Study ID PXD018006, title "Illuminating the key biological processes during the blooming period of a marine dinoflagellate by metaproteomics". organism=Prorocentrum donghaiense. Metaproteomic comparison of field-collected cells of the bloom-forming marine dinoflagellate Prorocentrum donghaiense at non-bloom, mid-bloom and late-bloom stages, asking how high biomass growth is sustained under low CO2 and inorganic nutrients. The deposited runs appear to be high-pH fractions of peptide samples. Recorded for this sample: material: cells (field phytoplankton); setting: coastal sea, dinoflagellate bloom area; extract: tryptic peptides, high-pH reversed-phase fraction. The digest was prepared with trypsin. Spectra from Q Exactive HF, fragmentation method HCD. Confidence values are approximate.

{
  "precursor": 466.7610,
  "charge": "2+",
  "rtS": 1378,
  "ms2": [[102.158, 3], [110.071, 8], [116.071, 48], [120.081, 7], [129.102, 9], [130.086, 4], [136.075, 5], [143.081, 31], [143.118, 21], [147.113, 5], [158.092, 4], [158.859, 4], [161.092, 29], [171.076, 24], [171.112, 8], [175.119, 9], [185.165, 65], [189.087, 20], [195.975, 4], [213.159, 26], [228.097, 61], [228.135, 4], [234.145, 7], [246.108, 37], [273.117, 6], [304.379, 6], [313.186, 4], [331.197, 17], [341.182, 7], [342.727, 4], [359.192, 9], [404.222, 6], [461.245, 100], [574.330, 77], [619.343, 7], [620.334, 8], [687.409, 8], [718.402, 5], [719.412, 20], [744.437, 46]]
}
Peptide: STGLLGATGR
Confidence: 0.75
Alternatives: STGLIGATGR [0.20]
The sequence fits with Ile and with Leu.
Observed mass: 931.507 Da
Ions assigned (first sequence):
461.245  y5
574.330  y6
228.097  b3-18
744.437  y8
246.108  b3
161.092  a2
171.076  b2-18
143.118  internal GL-28
189.087  b2
331.197  a4
175.119  y1
359.192  b4
171.112  internal GL
687.409  y7
341.182  b4-18
404.222  y4
158.092  y1-17